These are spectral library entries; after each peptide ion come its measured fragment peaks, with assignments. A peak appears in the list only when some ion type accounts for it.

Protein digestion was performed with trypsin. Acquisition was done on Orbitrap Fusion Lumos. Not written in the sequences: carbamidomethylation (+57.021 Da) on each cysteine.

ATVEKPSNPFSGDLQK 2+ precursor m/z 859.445
```
    101.070(26) <Q immonium>
    129.102(439) <y1-H2O>
    130.085(37) <y1-NH3>
    145.096(40) <a2>
    147.113(73) <y1>
    155.081(37) <b2-H2O>
    173.092(92) <b2>
    254.149(486) <b3-H2O>
    257.159(61) <y2-H2O>
    258.144(170) <y2-NH3>
    272.159(68) <b3>
    275.170(61) <y2>
    299.135(47) <int. PSN>
    330.165(49) <int. TVE>
    357.215(32) <int. VEK>
    373.209(54) <a4>
    383.192(38) <b4-H2O>
    388.255(93) <y3>
    396.189(25) <int. PSNP>
    401.201(107) <b4>
    503.281(39) <y4>
    504.208(77) <int. PFSGD>
    543.258(25) <int. PSNPF>
    560.303(82) <y5>
    647.336(118) <y6>
    773.395(29) <y14^2>
    827.426(97) <b8>
    891.453(465) <y8>
    1005.502(90) <y9>
    1092.522(62) <y10>
    1171.568(134) <y11-H2O>
    1189.582(999) <y11>
    1317.672(218) <y12>
    1330.627(45) <b13>
    1446.698(37) <y13>
```
Confidence: 99%